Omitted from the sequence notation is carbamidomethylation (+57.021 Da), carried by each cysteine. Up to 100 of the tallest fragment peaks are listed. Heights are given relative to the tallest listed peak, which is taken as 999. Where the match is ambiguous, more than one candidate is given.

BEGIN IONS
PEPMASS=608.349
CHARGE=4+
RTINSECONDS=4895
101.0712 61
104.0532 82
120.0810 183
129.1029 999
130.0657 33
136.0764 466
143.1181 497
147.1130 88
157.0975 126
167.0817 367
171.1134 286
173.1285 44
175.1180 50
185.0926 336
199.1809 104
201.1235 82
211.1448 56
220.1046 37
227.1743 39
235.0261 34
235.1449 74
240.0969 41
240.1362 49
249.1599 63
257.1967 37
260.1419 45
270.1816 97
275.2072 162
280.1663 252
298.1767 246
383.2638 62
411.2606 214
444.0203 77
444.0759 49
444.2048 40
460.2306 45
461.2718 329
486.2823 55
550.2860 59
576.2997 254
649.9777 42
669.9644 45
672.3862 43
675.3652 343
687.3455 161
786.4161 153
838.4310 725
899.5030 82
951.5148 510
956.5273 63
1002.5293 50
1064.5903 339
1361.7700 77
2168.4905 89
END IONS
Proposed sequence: VAMKEQVLGLPSILIYVDGEKK (0.99)
Molecular formula: C111H188N26O32S
Bonds covered: 14 of 21
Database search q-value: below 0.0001
Protein: Thioredoxin (HMPREF9195_02120, A0AA87TEA1)
Order not fixed by the main ion series: V1-A2, M3-Q6, P11-I13, G19-E20
Labelled peaks: 101.0712 immonium Q, 104.0532 immonium M, 129.1029 y1-H2O, 136.0764 immonium Y, 143.1181 a2, 147.1130 y1, 157.0975 internal PS-CO, 167.0817 internal PS-H2O, 171.1134 b2, 173.1285 internal SI-CO, 185.0926 internal PS, 199.1809 internal IL-CO, 201.1235 internal SI, 211.1448 internal LP, 227.1743 internal IL, 257.1967 y2-H2O, 260.1419 internal MK, 270.1816 internal VLG, 275.2072 y2, 280.1663 internal LPS-H2O, 298.1767 internal LPS, 383.2638 internal VLGL, 411.2606 internal LPSI, 461.2718 y4, 576.2997 y5, 672.3862 y12-H2O 2+, 675.3652 y6, 687.3455 b6, 786.4161 b7, 838.4310 y7, 899.5030 b8, 951.5148 y8, 956.5273 b9, 1064.5903 y9, 1361.7700 y12

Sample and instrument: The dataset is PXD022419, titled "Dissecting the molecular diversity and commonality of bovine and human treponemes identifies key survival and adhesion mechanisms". Recorded for this sample: material: cell pellet. Protease for the digest: trypsin. Recorded on Q Exactive.